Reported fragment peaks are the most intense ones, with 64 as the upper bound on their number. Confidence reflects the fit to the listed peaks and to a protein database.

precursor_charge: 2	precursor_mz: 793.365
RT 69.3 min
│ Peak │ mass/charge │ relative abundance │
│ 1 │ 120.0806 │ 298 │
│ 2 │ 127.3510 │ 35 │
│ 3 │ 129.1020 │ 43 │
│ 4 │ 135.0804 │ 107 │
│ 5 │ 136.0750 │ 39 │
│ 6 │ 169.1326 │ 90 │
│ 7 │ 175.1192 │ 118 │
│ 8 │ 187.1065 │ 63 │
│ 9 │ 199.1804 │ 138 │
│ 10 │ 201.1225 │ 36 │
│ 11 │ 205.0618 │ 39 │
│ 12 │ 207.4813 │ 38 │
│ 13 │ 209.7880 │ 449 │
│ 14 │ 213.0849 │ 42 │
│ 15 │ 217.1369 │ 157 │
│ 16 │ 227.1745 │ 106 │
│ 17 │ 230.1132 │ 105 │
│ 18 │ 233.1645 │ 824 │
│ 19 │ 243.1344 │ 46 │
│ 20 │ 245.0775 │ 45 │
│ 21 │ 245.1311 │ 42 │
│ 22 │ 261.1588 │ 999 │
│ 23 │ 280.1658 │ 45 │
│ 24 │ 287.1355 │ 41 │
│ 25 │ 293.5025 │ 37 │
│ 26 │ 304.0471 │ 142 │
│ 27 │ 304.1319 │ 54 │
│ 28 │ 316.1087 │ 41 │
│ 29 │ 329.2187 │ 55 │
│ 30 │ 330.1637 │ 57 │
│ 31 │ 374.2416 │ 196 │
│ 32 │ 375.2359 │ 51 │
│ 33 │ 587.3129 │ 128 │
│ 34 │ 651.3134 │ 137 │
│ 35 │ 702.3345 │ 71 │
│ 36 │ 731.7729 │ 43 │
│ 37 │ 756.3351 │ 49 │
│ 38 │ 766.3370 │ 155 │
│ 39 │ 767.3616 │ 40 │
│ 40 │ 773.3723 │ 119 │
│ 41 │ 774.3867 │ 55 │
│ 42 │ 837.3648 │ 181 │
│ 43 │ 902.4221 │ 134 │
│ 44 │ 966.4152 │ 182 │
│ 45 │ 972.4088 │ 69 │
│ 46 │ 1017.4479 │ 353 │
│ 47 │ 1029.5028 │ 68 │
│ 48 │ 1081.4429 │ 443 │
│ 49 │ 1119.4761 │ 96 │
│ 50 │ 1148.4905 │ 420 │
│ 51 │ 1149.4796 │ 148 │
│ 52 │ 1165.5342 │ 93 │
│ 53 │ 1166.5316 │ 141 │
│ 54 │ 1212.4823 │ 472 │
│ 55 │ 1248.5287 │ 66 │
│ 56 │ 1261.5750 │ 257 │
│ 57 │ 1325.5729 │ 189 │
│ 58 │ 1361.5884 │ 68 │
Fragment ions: {"175.12": "y1 +R", "375.24": "y3 +LS", "651.31": "y5 +EM[Oxidation]", "766.34": "y6 +D", "837.36": "y7 +A", "966.42": "y8 +E", "1081.44": "y9 +D", "1212.48": "y10 +M", "1325.57": "y11 +I", "261.16": "b2 +LF", "374.24": "b3 +I", "587.31": "y5-CH4SO", "702.33": "y6-CH4SO", "773.37": "y7-CH4SO", "902.42": "y8-CH4SO", "1017.45": "y9-CH4SO", "1148.49": "y10-CH4SO", "1261.58": "y11-CH4SO", "233.16": "a2", "201.12": "internal LS", "217.14": "internal IM-CO", "245.08": "internal DE", "245.13": "internal IM", "120.08": "imm(F)"}
Top candidate: LFIMDEADEM[Oxidation]LSR
Confidence: 99%
Theoretical neutral mass: 1584.7164 Da | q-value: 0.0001 | Order taken from the database: L1-F2, E9-M10, L11-S12

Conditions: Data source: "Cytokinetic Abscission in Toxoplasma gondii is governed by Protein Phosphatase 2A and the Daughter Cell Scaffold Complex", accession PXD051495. Organism of origin: Toxoplasma gondii. The proteins had been digested by trypsin. MS used: Q Exactive HF.